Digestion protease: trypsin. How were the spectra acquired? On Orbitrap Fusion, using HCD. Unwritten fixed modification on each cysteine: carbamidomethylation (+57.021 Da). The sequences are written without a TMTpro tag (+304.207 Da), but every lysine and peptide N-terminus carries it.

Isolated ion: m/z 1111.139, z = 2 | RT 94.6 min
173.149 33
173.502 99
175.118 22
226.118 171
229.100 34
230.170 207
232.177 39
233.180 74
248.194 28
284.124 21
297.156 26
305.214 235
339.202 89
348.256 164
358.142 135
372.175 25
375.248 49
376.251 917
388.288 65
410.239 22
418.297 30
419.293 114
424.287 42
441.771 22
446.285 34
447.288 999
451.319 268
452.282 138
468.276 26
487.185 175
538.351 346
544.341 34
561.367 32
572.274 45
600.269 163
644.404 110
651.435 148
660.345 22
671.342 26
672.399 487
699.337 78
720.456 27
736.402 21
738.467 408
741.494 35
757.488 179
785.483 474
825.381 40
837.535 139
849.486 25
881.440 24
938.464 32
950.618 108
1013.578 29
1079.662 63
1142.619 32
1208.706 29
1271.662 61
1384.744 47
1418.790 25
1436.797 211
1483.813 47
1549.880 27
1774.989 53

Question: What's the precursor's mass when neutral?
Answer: 2220.263 Da, obtained as 2 × (m/z − 1.00728).

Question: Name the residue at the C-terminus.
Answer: Lysine, symbol K.

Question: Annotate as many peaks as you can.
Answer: 451.32 y1, 538.35 y2, 651.44 y3, 738.47 y4, 837.54 y5, 950.62 y6, 1079.66 y7, 1208.71 y8, 1436.80 y10, 1549.88 y11, 1774.99 y13, 376.25 b1, 447.29 b2, 544.34 b3, 672.40 b4, 785.48 b5, 1013.58 b7, 1142.62 b8, 1271.66 b9, 1384.74 b10, 1483.81 b11, 720.46 y4-H2O, 1418.79 y10-H2O, 348.26 a1, 419.29 a2, 644.40 a4, 757.49 a5, 226.12 internal PQ, 229.10 internal PM, 297.16 internal APQ, 339.20 internal PQL, 358.14 internal PME, 372.18 internal EEL, 410.24 internal APQL, 487.19 internal PMEE, 600.27 internal PMEEL, 699.34 internal PMEELV, 305.21 intact tag

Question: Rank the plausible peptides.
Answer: AAPQLPMEELVSLSK, very strong

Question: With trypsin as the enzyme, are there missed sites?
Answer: No missed sites.

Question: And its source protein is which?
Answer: Afamin (Afm, P36953), residues 438 to 452.